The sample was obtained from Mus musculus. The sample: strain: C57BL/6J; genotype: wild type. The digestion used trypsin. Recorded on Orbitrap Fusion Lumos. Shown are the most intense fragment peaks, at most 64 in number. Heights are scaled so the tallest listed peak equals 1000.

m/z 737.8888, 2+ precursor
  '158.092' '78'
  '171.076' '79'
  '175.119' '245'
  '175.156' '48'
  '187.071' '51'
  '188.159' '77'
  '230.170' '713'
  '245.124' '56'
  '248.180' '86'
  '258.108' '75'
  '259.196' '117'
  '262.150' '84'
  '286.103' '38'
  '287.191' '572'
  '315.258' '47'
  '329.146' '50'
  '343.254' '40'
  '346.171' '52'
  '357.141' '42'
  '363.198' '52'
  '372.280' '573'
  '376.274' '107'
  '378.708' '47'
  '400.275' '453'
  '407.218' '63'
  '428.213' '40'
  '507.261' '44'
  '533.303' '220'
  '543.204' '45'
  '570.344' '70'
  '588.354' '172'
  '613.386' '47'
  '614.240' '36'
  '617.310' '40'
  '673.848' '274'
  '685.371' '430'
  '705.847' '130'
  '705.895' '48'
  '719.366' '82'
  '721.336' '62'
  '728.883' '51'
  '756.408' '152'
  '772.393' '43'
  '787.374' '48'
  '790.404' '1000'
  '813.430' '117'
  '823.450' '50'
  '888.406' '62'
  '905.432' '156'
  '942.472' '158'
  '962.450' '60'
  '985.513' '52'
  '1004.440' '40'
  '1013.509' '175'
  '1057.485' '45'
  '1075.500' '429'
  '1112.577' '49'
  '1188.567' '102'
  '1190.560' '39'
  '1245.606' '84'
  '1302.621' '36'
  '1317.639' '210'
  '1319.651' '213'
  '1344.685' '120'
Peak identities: 158.092: y1-NH3 | 175.119: y1 | 230.170: cleaved tag | 245.124: y2-NH3 | 259.196: a1 | 262.150: y2 | 287.191: b1 | 570.344: b4 | 685.371: b5 | 719.366: y7 | 728.883: precursor-H2O²⁺ | 756.408: b6 | 772.393: y8-H2O | 790.404: y8 | 888.406: y9-NH3 | 905.432: y9
What it could be:
- (tmt)-GSPVDAEASGLSR 0.98
PTMs: a TMT 6/10/11-plex tag on the N-terminus; Formula: C58[13C]4H104N17[15N]O23; Calculated monoisotopic mass: 1473.7626 Da; Share of listed intensity explained: 43%; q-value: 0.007; Residues the ladder does not order: S2-V4, E7-L11